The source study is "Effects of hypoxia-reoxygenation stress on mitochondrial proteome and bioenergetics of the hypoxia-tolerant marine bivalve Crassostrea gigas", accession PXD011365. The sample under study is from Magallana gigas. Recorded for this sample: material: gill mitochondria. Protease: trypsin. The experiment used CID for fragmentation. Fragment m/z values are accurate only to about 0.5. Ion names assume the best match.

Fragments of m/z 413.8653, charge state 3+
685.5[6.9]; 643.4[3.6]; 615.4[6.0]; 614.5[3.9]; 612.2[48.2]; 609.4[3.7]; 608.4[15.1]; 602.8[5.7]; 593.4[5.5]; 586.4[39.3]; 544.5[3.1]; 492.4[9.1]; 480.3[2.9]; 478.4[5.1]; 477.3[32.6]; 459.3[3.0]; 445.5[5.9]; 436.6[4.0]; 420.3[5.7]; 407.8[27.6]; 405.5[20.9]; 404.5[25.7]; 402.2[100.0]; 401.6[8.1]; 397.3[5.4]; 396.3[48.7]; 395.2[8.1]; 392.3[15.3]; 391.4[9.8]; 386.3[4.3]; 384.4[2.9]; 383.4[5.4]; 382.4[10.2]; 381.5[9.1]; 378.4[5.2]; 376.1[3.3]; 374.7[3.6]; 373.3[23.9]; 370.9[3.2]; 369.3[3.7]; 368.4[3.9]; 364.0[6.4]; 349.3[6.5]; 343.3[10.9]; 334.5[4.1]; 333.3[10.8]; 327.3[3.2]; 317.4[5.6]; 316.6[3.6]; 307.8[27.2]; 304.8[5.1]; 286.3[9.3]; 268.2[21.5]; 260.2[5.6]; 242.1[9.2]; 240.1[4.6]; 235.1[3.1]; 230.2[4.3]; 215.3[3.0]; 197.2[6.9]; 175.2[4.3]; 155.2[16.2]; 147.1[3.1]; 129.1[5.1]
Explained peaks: 175.2 (y1) | 333.3 (y3) | 477.3 (y5) | 608.4 (y6) | 304.8 (y6^2) | 492.4 (y9^2) | 382.4 (b6^2) | 307.8 (b5-18^2) | 373.3 (b6-18^2) | 392.3 (a3) | 478.4 (y5+i) | 609.4 (y6+i)
Best match: QKYPDMGSGTR
Assignment confidence: very high
Lower-ranked matches: none
Chemical formula: C51H82N16O18S
Monoisotopic mass: 1238.5714 Da
Intensity explained: 22%
Backbone bonds with an ion: 5 of 10
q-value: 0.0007
Precursor neutral mass: 1238.574 Da